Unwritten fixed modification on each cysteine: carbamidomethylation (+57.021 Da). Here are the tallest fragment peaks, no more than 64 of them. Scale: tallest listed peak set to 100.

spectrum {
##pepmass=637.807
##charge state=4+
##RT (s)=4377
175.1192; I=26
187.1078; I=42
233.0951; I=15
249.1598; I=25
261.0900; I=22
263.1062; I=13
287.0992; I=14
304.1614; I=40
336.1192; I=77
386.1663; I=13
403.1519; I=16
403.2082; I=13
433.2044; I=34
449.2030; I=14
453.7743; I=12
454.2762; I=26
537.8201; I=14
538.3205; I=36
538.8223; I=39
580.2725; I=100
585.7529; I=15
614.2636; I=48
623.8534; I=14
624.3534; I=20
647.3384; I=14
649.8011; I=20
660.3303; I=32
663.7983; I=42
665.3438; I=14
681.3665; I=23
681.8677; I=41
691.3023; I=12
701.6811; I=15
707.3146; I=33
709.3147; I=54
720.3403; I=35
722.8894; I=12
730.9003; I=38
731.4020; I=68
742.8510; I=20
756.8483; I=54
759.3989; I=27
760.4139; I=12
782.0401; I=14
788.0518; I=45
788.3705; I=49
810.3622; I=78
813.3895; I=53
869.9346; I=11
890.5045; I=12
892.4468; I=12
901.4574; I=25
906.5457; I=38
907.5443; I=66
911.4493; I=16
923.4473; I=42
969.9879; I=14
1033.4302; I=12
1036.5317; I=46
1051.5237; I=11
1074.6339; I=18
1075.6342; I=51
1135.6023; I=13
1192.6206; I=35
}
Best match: SVMEYHSSQIGHGVLLTEFEER
Match confidence: 99%
Modified residues: none
Molecular formula: C111H170N30O37S
Calculated mass: 2547.2064 Da
Bonds covered: 15 of 21
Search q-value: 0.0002
Measured neutral mass: 2547.199 Da
Order not shown by the fragments: S1-V2, M3-E4, S7-G11
Fragment annotation: 175.1192 y1, 187.1078 b2, 233.0951 int ME-CO, 261.0900 int ME, 304.1614 y2, 433.2044 y3, 580.2725 y4, 665.3438 y11++, 691.3023 y5-H2O, 707.3146 b13++, 709.3147 y5, 756.8483 b14++, 810.3622 y6, 813.3895 b15++, 869.9346 b16++, 892.4468 y16-H2O++, 901.4574 y16++, 911.4493 b17-H2O++, 923.4473 y7, 969.9879 y17++, 1036.5317 y8, 1051.5237 y18++, 1135.6023 y9, 1192.6206 y10
Apparently also in the isolation window: GDYIVDGNPAPHDILAIK/3 at m/z 636.67, with 336.1192 b3, 449.2030 b4, 906.5457 y8, 1074.6339 y10

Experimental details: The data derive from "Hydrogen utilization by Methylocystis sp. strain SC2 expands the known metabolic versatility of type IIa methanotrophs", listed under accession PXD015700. Sample species: Methylocystis hydrogenophila. Conditions of this sample: strain: SC2; material: cells. Proteolysis was carried out with trypsin. The mass spectrometer was Q Exactive.